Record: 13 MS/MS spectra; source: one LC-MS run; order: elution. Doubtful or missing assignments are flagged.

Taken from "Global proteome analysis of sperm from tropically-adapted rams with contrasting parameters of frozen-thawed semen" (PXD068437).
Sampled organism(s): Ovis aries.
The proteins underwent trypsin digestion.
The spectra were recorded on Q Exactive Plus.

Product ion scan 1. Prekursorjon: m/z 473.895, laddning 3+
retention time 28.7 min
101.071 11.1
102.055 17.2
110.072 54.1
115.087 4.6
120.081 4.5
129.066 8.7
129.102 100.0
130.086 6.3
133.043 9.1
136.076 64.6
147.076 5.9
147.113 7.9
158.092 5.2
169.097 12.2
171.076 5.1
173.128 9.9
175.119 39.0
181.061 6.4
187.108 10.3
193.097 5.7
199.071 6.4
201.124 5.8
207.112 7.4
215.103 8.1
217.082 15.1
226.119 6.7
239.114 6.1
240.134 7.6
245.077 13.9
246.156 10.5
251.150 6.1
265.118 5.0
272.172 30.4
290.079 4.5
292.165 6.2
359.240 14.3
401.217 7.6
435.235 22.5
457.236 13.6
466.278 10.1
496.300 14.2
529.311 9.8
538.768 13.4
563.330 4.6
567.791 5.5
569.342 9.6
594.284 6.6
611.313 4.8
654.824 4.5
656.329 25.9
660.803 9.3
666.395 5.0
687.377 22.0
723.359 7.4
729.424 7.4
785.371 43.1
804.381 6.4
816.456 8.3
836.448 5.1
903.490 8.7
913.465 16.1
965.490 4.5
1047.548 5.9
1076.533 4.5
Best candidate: VDEYKEC[Carbamidomethyl]HLAR
Probability: 99%
Competing matches: none found
Peak assignments:
102.055  Imm-E
110.072  Imm-H
133.043  Imm-C(cam)
136.076  Imm-Y
158.092  y1-NH3
175.119  y1
187.108  a2
215.103  b2
217.082  int DE-CO
245.077  int DE
246.156  y2
251.150  int HL
290.079  int EC[Carbamidomethyl]
292.165  int YK
359.240  y3
457.236  y7²⁺
496.300  y4
538.768  y8²⁺
594.284  y9-H2O²⁺
656.329  y5
660.803  y10²⁺
785.371  y6
913.465  y7
1076.533  y8

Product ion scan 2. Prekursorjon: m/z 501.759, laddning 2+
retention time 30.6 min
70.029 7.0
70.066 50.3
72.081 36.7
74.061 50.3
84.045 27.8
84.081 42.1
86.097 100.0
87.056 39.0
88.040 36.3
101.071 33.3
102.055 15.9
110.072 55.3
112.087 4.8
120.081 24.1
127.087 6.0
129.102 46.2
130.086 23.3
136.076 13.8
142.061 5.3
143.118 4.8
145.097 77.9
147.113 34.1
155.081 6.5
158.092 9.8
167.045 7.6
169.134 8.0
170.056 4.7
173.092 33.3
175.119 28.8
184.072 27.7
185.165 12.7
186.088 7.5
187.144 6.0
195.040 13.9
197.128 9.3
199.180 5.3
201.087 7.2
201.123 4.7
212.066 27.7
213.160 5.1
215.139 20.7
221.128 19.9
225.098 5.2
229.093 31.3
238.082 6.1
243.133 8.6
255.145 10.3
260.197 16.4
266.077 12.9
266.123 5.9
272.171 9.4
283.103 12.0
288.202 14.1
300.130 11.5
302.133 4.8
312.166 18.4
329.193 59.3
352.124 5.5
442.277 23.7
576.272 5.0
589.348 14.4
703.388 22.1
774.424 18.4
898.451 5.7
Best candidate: NNANFIGPR
Probability: 99%
Competing matches: none found
Peak assignments:
70.066  Imm-P
86.097  Imm-L/I
87.056  a1
112.087  Imm-R-NH3
120.081  Imm-F
158.092  y1-NH3
175.119  y1
212.066  b2-NH3
229.093  b2
255.145  y2-NH3
272.171  y2
283.103  b3-NH3
300.130  b3
312.166  y3-NH3
329.193  y3
442.277  y4
589.348  y5
703.388  y6
774.424  y7

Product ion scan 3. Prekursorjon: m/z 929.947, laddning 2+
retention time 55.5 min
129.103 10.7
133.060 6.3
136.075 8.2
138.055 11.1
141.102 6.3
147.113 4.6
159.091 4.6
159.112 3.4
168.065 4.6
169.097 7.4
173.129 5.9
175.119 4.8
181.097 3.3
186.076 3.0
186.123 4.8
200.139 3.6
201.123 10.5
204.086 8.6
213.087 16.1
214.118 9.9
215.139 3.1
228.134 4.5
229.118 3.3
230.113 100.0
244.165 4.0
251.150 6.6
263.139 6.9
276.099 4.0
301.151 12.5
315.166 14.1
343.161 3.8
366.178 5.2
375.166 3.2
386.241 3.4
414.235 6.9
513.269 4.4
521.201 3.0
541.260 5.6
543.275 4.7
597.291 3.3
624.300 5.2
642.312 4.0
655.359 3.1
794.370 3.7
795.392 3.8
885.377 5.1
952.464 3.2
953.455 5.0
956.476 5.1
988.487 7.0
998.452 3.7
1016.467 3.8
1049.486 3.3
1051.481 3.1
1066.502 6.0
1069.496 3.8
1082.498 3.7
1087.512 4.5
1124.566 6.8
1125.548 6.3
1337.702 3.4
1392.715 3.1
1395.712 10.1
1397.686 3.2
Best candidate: SLNVEPDGTGLTC[Carbamidomethyl]TLAPN
Probability: 90%
Competing matches: none found
Peak assignments:
133.060  y1
141.102  int AP-CO
169.097  int AP
173.129  a2
186.123  int NV-CO
200.139  int LN-CO
201.123  b2
213.087  y2-NH3
214.118  int NV
215.139  int LT
228.134  int LN
229.118  int VE
230.113  y2
301.151  y3
315.166  b3
343.161  int NVE
375.166  int LTC[Carbamidomethyl]
386.241  a4
414.235  b4
541.260  int PDGTGL
543.275  b5
794.370  b8-H2O
1066.502  b11-NH3
1087.512  y11-NH3

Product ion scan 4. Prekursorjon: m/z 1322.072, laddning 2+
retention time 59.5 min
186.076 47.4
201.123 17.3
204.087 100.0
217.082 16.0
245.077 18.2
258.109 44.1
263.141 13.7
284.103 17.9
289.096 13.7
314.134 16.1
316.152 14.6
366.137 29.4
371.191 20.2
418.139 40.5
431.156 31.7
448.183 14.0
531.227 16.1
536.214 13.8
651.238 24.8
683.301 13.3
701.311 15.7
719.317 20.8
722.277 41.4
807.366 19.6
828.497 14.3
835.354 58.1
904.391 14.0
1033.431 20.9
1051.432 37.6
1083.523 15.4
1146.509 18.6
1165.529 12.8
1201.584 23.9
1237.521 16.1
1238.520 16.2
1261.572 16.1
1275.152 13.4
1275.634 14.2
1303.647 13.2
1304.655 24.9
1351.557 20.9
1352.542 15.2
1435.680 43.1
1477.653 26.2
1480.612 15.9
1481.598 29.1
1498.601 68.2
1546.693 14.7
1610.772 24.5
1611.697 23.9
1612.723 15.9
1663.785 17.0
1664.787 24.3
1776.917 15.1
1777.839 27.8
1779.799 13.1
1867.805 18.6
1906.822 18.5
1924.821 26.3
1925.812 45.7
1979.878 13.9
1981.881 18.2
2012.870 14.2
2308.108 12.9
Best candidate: STSLDQSPTDIPGHEDDALSEWNE
Probability: 60%
Competing matches: none found
Peak assignments:
245.077  y2-NH3
258.109  b3-H2O
314.134  int PTD
316.152  int SLD
371.191  b4-H2O
431.156  y3-NH3
448.183  y3
651.238  int PGHEDD
701.311  b7-H2O
719.317  b7
1480.612  y13-H2O
1481.598  y13-NH3
1498.601  y13
1611.697  y14
1906.822  y17-H2O
1924.821  y17
1925.812  y17 isotope
1979.878  b19

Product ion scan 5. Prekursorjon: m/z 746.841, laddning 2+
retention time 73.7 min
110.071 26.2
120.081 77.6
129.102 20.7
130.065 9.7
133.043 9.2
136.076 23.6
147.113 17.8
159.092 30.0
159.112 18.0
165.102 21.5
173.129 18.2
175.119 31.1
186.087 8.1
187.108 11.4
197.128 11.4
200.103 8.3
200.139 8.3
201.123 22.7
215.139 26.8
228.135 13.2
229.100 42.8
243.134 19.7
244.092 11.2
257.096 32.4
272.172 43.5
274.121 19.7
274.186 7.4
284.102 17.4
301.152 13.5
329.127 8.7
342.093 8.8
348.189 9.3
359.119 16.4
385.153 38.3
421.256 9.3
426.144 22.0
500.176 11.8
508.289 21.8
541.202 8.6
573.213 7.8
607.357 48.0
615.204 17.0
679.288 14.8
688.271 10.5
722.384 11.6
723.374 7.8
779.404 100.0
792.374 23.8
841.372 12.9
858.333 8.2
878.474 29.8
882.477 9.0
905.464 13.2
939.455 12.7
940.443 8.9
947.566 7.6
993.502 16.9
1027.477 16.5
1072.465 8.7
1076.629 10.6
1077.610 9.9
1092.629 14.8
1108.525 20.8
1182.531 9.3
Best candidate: C[Pyro-carbamidomethyl]LQDDVGDVSFVR
Probability: 75%
Competing matches: none found
Peak assignments:
120.081  Imm-F
159.112  int VS-CO
175.119  y1
187.108  int VS
229.100  a2
244.092  int QD
257.096  b2
274.186  y2
359.119  int QDD
385.153  b3
421.256  y3
500.176  b4
508.289  y4
607.357  y5
615.204  b5
722.384  y6
779.404  y7
878.474  y8
993.502  y9
1108.525  y10

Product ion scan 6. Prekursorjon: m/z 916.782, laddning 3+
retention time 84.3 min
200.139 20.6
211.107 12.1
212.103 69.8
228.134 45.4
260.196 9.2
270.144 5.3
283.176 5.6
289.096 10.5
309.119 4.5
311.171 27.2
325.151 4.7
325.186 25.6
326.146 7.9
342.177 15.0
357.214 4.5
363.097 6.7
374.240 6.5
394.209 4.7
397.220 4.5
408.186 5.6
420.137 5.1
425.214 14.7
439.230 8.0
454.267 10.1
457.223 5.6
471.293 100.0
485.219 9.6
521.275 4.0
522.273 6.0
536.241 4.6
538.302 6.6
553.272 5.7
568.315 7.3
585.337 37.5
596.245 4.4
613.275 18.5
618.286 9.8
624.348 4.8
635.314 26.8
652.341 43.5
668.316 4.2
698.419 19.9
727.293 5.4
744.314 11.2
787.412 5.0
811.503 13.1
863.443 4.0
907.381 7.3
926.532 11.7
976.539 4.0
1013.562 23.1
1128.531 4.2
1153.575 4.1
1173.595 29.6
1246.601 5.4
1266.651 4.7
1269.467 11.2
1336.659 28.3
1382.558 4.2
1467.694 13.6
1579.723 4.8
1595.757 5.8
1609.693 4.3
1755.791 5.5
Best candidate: NLNPNVP[Oxidation]NLC[Carbamidomethyl]QMYC[Carbamidomethyl]SDLLNPNLK selected as M+1
Probability: 75%
Competing matches: NLNPNVPNLC[Carbamidomethyl]QM[Oxidation]YC[Carbamidomethyl]SDLLNPNLK selected as M+1, 15%
Peak assignments (best match):
200.139  a2
211.107  b2-NH3
212.103  int NP
228.134  b2
260.196  y2
289.096  int C[Carbamidomethyl]Q
311.171  int PNV
325.151  b3-NH3
325.186  int LNP
326.146  int NPN
342.177  b3
357.214  y3-NH3
363.097  int C[Carbamidomethyl]SD
374.240  y3
420.137  int C[Carbamidomethyl]QM
425.214  int NPNV
439.230  b4
454.267  y4-NH3
471.293  y4
536.241  b5-NH3
553.272  b5
585.337  y5
624.348  a6
635.314  b6-NH3
652.341  b6
698.419  y6
811.503  y7
926.532  y8
1013.562  y9
1173.595  y10
1336.659  y11
1467.694  y12
1595.757  y13
1755.791  y14

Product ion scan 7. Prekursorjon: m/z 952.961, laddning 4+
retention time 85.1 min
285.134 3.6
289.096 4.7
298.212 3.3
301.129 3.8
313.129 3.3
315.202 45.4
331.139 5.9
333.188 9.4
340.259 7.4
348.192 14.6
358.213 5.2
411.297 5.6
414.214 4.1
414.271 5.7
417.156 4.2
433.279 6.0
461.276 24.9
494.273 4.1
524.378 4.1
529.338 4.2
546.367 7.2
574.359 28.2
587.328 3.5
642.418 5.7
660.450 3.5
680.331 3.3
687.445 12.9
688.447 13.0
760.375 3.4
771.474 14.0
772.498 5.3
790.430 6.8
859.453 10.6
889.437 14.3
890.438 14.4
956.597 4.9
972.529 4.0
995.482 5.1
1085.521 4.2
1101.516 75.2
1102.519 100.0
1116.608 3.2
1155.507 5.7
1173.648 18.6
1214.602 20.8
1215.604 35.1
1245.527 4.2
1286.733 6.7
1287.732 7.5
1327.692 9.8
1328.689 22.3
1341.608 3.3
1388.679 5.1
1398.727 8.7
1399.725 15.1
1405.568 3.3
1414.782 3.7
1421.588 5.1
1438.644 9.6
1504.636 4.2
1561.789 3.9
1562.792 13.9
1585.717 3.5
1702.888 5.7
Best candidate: GIWGSVC[Carbamidomethyl]DDGWGTKEEQVVC[Carbamidomethyl]QQLGC[Carbamidomethyl]GKPIFVPAK selected as M+3
Probability: 90%
Competing matches: none found
Peak assignments:
301.129  int GWG
313.129  int WGS-H2O
315.202  y3
331.139  int WGS
358.213  int PIF
414.214  b4
414.271  y4
417.156  int C[Carbamidomethyl]QQ
587.328  y11²⁺
771.474  y7
956.597  y9
1102.519  y29³⁺
1116.608  y10
1173.648  y11
1286.733  y12
1287.732  y12 isotope
1399.725  y25-H2O²⁺
1414.782  y13
1702.888  y15

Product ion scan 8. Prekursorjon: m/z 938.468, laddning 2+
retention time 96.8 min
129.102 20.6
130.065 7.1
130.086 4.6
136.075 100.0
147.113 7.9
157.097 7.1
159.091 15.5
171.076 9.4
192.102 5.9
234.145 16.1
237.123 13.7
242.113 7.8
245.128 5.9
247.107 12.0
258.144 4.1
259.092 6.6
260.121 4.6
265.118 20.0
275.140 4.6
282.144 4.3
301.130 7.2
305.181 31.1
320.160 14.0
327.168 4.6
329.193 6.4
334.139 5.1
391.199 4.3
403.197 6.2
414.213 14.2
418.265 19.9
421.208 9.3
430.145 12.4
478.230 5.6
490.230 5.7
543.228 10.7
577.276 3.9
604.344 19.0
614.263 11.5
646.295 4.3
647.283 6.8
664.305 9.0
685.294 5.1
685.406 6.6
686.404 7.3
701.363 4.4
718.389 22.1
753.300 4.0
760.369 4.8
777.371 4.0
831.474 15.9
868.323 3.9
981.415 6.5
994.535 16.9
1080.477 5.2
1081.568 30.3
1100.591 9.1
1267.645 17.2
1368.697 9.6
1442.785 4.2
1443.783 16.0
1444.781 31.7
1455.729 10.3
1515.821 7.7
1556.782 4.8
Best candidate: GVYTSTWSYLNWIASK
Probability: 99%
Competing matches: none found
Peak assignments:
129.102  a2
130.086  y1-NH3
136.075  Imm-Y
147.113  y1
157.097  b2
159.091  Imm-W
234.145  y2
237.123  int YT-CO
247.107  int YT-H2O
265.118  int YT
301.130  int NW
305.181  y3
320.160  b3
391.199  int YLN
403.197  b4-H2O
414.213  int LNW
418.265  y4
421.208  b4
478.230  int SYLN
490.230  b5-H2O
577.276  int YLNW
604.344  y5
701.363  y6-NH3
718.389  y6
831.474  y7
994.535  y8
1081.568  y9
1267.645  y10
1368.697  y11
1455.729  y12
1556.782  y13

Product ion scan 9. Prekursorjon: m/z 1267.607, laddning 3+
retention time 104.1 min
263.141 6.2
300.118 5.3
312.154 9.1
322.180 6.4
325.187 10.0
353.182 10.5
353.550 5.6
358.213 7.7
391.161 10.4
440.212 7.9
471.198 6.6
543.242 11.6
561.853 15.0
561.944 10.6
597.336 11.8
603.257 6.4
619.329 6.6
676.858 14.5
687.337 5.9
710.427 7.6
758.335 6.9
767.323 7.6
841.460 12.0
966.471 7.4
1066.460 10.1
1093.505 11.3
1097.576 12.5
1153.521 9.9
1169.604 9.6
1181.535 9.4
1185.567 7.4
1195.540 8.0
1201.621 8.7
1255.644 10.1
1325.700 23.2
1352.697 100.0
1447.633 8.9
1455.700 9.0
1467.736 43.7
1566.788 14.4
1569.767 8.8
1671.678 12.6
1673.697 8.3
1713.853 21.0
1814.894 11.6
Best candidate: SLPSSVGDC[Carbamidomethyl]YSLNTFQDLTFVDPSAQQMLEAHIK selected as M+2
Probability: 90%
Competing matches: none found
Peak assignments:
300.118  int DPS
312.154  int VDP
391.161  int FQD
543.242  int PSSVGD
597.336  y5
619.329  y11-H2O²⁺
676.858  y12²⁺
710.427  y6
841.460  y7
1066.460  b10
1097.576  y9
1255.644  y11
1352.697  y12
1467.736  y13
1566.788  y14
1713.853  y15
1814.894  y16

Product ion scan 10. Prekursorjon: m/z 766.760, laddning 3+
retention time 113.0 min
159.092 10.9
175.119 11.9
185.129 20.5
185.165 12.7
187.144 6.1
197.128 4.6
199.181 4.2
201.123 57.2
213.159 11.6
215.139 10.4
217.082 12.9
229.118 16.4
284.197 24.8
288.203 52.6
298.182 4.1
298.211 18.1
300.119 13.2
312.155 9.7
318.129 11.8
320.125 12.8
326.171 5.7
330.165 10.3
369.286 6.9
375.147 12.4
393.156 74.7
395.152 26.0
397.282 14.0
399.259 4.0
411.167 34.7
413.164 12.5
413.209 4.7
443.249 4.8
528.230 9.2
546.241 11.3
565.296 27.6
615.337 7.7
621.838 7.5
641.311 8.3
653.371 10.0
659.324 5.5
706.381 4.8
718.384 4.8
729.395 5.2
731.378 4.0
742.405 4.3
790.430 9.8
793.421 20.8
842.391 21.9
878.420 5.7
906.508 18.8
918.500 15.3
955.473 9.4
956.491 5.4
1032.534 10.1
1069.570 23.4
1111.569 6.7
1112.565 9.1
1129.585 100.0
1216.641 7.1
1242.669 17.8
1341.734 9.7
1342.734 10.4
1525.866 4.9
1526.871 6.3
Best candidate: DITDTLLAIVIPNGAHHLDLR selected as M+1
Probability: 99%
Competing matches: none found
Peak assignments:
175.119  y1
185.129  int LA
185.165  int IV-CO
187.144  int IT-CO
197.128  int IT-H2O
201.123  a2
213.159  int IV
215.139  int IT
217.082  int TD
229.118  b2
284.197  int AIV
288.203  y2
298.211  int LLA
300.119  int TDT-H2O
312.155  b3-H2O
318.129  int TDT
330.165  b3
397.282  int LAIV
399.259  int TLLA
443.249  int DTLL
528.230  b5-H2O
546.241  b5
565.296  y10²⁺
621.838  y11²⁺
641.311  b6-H2O
653.371  y5
659.324  b6
790.430  y6
1032.534  y9
1111.569  y10-H2O
1112.565  y10-NH3
1129.585  y10
1242.669  y11
1341.734  y12
1342.734  y12 isotope
1525.866  y14
1526.871  y14 isotope

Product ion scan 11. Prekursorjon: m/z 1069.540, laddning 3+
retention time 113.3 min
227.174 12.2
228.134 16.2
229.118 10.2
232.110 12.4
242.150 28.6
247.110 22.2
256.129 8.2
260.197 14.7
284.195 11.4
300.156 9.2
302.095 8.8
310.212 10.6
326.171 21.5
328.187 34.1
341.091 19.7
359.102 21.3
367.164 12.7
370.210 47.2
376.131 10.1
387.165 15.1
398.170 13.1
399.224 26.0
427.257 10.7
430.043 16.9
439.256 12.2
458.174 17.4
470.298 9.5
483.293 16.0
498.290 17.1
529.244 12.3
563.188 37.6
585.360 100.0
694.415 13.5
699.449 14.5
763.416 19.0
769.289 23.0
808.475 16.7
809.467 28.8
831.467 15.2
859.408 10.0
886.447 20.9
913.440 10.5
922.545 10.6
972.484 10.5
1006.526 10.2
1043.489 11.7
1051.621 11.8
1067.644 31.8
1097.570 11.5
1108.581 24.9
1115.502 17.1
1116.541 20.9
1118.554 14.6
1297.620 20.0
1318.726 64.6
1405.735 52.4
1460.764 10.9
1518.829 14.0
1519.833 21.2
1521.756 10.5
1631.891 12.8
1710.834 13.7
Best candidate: QSC[Carbamidomethyl]VVSFYLSTDGELLSPINYHFLSSLK selected as M+2
Probability: 90%
Competing matches: none found
Peak assignments:
260.197  y2
300.156  int GEL
359.102  b3-NH3
376.131  b3
398.170  int SFY
458.174  b4-NH3
694.415  y6
831.467  y7
1108.581  y9
1318.726  y11
1405.735  y12
1518.829  y13
1519.833  y13 isotope
1631.891  y14

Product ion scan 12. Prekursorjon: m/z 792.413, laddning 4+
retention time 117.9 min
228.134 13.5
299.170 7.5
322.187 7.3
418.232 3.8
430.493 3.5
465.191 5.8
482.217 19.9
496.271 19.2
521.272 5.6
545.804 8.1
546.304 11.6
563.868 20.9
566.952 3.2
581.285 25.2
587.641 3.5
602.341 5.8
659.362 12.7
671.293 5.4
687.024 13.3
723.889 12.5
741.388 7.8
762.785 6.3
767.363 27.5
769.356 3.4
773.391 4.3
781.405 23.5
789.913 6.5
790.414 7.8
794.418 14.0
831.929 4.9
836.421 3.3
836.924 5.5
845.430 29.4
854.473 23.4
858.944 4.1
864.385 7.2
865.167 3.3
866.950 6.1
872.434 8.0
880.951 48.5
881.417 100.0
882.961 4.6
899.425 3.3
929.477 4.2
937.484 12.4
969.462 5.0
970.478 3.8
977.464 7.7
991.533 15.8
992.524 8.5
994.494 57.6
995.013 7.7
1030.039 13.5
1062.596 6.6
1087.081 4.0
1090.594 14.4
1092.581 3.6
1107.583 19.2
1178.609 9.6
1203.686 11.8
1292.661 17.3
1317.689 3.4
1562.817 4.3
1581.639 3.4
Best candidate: LLRDENLHVLNEDQALNALINWVC[Carbamidomethyl]FR selected as M+1
Probability: 99%
Competing matches: none found
Peak assignments:
228.134  int NL
299.170  int ALN
322.187  y2
465.191  y3-NH3
482.217  y3
496.271  b8²⁺
521.272  b13³⁺
545.804  b9²⁺
546.304  b9²⁺ isotope
581.285  y4
587.641  b15³⁺
602.341  b10²⁺
659.362  b11²⁺
687.024  b18³⁺
723.889  b12²⁺
741.388  b6
767.363  y5
781.405  b13²⁺
794.418  y13-NH3²⁺
836.421  b14-H2O²⁺
836.924  b14-NH3²⁺
845.430  b14²⁺
854.473  b7
864.385  y6-NH3
872.434  b15-NH3²⁺
880.951  b15²⁺
881.417  y6
937.484  b16²⁺
977.464  y7-NH3
991.533  b8
994.494  y7
1030.039  b18²⁺
1090.594  b9
1107.583  y8
1178.609  y9
1203.686  b10
1292.661  y10

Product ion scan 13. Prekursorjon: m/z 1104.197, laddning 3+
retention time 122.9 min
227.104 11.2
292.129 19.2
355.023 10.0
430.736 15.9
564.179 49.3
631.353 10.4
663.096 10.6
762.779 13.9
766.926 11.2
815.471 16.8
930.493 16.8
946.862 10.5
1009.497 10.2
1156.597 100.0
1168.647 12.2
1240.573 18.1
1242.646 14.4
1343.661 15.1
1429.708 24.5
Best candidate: KFPALVNC[Carbamidomethyl]C[Carbamidomethyl]TIDWFQSWPEDALQAVASR selected as M+1
Probability: 40%
Competing matches: KFPALVN[Deamidated]C[Carbamidomethyl]C[Carbamidomethyl]TIDWFQSWPEDALQAVASR, 15%
Peak assignments (best match):
227.104  int PE
631.353  y6
815.471  y8
930.493  b8
1156.597  y11
1429.708  y13